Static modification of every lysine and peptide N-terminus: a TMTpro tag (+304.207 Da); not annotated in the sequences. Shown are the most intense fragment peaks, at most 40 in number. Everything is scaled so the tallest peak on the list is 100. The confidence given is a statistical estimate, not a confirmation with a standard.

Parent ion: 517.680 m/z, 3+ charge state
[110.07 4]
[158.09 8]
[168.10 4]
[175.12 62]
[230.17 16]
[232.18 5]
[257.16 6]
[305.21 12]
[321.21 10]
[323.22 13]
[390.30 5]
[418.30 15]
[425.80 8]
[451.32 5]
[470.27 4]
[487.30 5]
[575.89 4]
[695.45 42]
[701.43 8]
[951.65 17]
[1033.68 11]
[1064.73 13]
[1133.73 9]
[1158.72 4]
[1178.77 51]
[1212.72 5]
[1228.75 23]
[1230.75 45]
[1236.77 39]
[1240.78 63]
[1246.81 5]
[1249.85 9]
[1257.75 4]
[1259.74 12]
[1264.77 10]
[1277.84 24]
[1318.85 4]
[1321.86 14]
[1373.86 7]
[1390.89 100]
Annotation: 175.12: y1 +R | 487.30: y4 +NVV | 701.43: y6 +TI | 1133.73: y7 +K | 418.30: b1 +L | 425.80: b2^2 +K | 951.65: b3 +T | 1064.73: b4 +I | 1178.77: b5 +N | 1277.84: b6 +V | 158.09: y1-NH3 | 257.16: y2-NH3 | 470.27: y4-NH3 | 390.30: a1 | 1249.85: a6 | 305.21: intact tag
Possible identities:
  LKTINVVR: 0.99
PTMs: only the fixed ones
Calculated mass: 1550.0165 Da
Share of listed intensity explained: 36%
Cleavages seen: 7 of 7
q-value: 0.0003
Precursor neutral mass: 1550.018 Da
Order not fixed by the main ion series: none

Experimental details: Species: Mus musculus. Digestion enzyme: trypsin. Instrument = Orbitrap Fusion Lumos.